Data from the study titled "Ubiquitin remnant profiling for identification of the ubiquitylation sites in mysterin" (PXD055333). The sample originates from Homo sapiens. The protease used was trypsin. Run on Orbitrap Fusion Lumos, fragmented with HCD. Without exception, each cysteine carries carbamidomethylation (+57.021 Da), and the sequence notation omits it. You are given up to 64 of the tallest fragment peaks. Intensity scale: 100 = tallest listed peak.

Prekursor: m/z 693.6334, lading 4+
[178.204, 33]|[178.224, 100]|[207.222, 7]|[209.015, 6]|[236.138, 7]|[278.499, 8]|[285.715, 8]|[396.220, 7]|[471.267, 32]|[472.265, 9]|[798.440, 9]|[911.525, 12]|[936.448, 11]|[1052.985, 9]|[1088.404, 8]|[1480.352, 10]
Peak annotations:
* 236.138 = y4++
* 471.267 = y4
* 472.265 = b4-H2O
* 798.440 = y7
* 911.525 = y8
* 936.448 = b8
Proposed peptide: AYVRDPYALDLIDK(gg)LLVLDPAQR
Estimated probability: 0.60